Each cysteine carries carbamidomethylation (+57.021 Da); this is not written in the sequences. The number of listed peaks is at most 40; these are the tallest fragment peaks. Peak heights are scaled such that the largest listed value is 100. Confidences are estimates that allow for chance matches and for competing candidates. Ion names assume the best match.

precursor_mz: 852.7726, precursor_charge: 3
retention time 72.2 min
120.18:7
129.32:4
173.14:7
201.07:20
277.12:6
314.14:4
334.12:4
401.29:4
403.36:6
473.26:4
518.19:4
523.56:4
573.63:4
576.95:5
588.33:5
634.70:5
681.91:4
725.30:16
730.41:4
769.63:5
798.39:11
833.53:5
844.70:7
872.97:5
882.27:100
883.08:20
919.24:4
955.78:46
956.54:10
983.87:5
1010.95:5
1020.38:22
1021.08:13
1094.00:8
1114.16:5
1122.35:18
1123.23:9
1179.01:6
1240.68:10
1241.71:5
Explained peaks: 403.36 y4, 1240.68 y12, 769.63 y15++, 798.39 y16++, 833.53 y17++, 882.27 y18++, 955.78 y19++, 1020.38 y20++, 1094.00 y21++, 1122.35 y22++, 1179.01 y23++, 201.07 b2, 314.14 b3, 518.19 b5, 872.97 y18-H2O++, 173.14 a2, 120.18 immonium F, 1241.71 y12 iso1
Suggested sequence: AELGFEFPAGPVTPKPETDVANAAK, 99%
Modifications: none | Calculated mass: 2555.2908 Da | Precursor error: +2.0 ppm | Bonds covered: 11 of 24 | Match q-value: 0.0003 | Source protein: ATP-dependent Clp protease ATP-binding subunit ClpA (clpA, A0A1S1P5W2) | Position in protein: 761-785 | Precursor neutral mass: 2555.296 Da

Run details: The biological source of the sample is Methylorubrum extorquens PA1. Recorded for this sample: strain: PA1; material: bacterial cells. The sample was digested using trypsin. Acquired on Orbitrap Fusion with HCD. Expect fragment mass errors of up to 0.5 m/z.